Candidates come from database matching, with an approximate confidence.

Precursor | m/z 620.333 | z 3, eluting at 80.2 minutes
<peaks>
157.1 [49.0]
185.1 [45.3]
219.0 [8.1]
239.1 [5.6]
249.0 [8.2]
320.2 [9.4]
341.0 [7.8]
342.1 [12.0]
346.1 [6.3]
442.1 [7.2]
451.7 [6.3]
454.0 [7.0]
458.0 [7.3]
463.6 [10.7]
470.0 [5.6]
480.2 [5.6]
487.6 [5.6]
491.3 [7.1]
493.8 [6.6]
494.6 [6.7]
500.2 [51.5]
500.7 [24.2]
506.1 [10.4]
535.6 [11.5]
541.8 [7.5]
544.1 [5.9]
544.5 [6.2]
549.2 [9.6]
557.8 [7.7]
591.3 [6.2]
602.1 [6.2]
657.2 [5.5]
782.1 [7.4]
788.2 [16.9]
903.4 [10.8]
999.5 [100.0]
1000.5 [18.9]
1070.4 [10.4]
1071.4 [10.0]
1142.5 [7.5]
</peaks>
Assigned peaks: y5 591.3 | y8 2+ +PDV 451.7 | y9 +P 999.5 | y9 2+ 500.2 | y10 +A 1070.4 | y10 2+ 535.6 | b2 +AL 185.1 | b4 +VG 341.0 | y9-H2O 2+ 491.3 | a2 157.1 | a5 442.1 | y15 2+ or y7-NH3 788.2 | y9 M+1 1000.5
Match: ALVGETFAAPPDVHHVAK
Match probability: 0.99
Chemical formula: C85H131N23O24
Monoisotopic mass: 1857.9737 Da
Intensity explained: 60%
Backbone bonds with an ion: 6 of 17
From protein: Antibiotic biosynthesis monooxygenase (H16_B1121, Q0K262)
Stretches of unproven order: A1-L2, V3-G4, E5-A8, P11-V13, H14-K18

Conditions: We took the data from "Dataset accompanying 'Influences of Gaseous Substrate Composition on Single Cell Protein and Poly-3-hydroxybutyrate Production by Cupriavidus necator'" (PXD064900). Source organism: Cupriavidus necator H16. Sample details: strain: H16 (ATCC 17699); material: cell pellet; medium: defined minimal medium DSM 55 modified. Enzyme: trypsin. The experiment used Orbitrap Fusion Lumos as its mass spectrometer. Fragment masses are of low resolution, good to about 0.5 m/z.